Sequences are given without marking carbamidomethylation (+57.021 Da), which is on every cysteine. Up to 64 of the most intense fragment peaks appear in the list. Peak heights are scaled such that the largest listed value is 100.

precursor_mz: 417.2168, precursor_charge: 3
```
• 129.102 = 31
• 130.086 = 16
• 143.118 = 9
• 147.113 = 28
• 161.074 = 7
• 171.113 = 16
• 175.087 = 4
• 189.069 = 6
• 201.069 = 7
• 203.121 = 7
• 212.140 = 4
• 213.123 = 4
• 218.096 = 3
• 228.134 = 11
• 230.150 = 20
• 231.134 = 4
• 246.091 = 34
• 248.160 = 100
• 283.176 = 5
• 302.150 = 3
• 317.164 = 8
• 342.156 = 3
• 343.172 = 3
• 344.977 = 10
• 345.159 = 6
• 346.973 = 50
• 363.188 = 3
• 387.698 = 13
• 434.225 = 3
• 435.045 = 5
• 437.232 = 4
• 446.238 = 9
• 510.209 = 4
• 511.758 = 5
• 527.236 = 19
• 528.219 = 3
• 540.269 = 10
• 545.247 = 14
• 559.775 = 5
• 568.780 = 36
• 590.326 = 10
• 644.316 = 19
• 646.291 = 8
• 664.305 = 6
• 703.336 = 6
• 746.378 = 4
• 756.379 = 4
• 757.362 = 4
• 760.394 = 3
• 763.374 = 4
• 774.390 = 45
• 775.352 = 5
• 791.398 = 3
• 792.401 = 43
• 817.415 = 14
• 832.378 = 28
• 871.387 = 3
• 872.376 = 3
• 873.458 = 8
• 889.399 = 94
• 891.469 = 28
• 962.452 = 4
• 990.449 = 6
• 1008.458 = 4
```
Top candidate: LGGMVW[+15.9949]RADTK - almost certain, 99%
PTMs: oxidation on W6 | Chemical formula: C54H88N16O16S | Calculated mass: 1248.6285 Da | Species: Escherichia coli | Neutral mass: 1248.629 Da | Residues the ladder does not order: none
Assigned peaks: y_1 147.113, y_2 248.160, y_3 363.188, y_4 434.225, y_5 590.326, y_6 792.401, y_7 891.469, y_7++ 446.238, y_8++ 511.758, y_9++ 540.269, y_10++ 568.780, b_2 171.113, b_3 228.134, y_1-H2O 129.102, y_1-NH3 130.086, y_2-H2O 230.150, y_2-NH3 231.134, y_6-H2O 774.390, y_6-H2O++ 387.698, y_7-H2O 873.458, y_7-H2O++ 437.232, y_10-H2O++ 559.775, a_2 143.118, int GM-CO 161.074, int GM 189.069, int GGM 246.091, int VW[+15.9949] 302.150, int RAD 343.172, int GGMV 345.159, int W[+15.9949]RAD 545.247

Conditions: The biological source of the sample is Escherichia coli. Conditions of this sample: run type: fraction series; strain: K12; material: cells; treatment: photo-leucine labelling and in-cell UV crosslinking; dose: 0.75 mM photo-leucine; time: 22 h growth; medium: M9 minimal medium with 0.2% glucose; extract: membrane fraction, crosslinked peptides enriched by SCX and SEC; fraction: SCX18_SEC6. Protein cleavage by trypsin. Instrument | Orbitrap Fusion Lumos.